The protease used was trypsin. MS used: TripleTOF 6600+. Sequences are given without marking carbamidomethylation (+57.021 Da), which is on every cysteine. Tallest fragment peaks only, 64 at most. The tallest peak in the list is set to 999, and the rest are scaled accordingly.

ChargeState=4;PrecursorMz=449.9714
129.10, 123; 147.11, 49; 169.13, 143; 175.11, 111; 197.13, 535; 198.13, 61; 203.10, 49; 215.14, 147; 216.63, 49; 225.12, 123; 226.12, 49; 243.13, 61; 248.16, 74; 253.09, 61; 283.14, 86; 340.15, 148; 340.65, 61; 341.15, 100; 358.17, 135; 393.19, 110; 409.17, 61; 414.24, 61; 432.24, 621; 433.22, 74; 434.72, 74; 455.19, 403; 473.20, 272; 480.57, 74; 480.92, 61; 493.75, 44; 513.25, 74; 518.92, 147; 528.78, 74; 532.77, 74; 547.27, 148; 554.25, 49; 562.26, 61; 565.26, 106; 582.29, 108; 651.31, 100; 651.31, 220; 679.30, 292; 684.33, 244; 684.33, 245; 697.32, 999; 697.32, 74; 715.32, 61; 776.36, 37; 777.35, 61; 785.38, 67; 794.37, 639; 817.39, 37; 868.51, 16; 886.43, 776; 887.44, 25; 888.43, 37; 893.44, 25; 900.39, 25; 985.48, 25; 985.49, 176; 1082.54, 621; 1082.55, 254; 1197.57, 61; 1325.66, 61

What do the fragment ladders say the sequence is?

Neutral mass 1795.856 Da (precursor m/z 449.9714, 4+).

The y-ion series, read from the C-terminus, with a start of 19.018 (water plus a proton):
y1 147.11: +128.09 = K
y2 248.16: +101.05 = T
y4 432.24: +184.08 = possibly P + S
y5 547.27: +115.03 = D
y6 684.33: +137.06 = H
y7 785.38: +101.05 = T
y8 886.43: +101.05 = T
y9 985.49: +99.06 = V
y10 1082.55: +97.06 = P
y11 1197.57: +115.02 = D
y12 1325.66: +128.09 = K
What remains between the final y ion and the whole peptide (MH+)? 471.20 = an unresolved gap

With a proton (1.007) as the starting point, the b ladder from the N-terminus reads:
b2 243.13: +242.12 = possibly E + L/I, or K + N
b3 358.17: +115.04 = D
b(n) 715.32: +357.15 = an unresolved gap

Across the two ladders, b 358.17 to the complement of y 1325.66: 114.04 = N

From these steps alone: <gap 242.12>DNKDPVTTHD<gap 184.08>TK.

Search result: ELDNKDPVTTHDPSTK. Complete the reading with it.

242.12: EL, 242.127 by calculation
184.08: PS, 184.085 by calculation
Whole peptide: calculated 1795.859 Da, measured 1795.856.

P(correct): 99%
Explained peaks: 697.32 b6-H2O+, 886.43 y8+, 794.37 b7-H2O+, 432.24 y4+, 197.13 int(PV), 455.19 b4-NH3+, 473.20 int(DNKD), 1082.55 y10+, 684.33 y6+, 651.31 int(PVTTHD), 985.49 y9+, 547.27 y5+, 340.15 b3-H2O+, 215.14 a2+, 518.92 y14+++, 169.13 int(PV-CO), 358.17 b3+, 225.12 b2-H2O+, 129.10 y1-H2O+, 175.11 int(TT-CO), 393.19 y7++, 582.29 b5-H2O+, 434.72 y8-H2O++, 248.16 y2+, 480.57 y13+++, 532.77 y10-H2O++, 785.38 y7+, 414.24 y4-H2O+, 243.13 b2+, 253.09 int(HD), 715.32 b6+, 1197.57 y11+, 1325.66 y12+, 147.11 y1+, 203.10 int(TT), 216.63 y4++, 893.44 b8-H2O+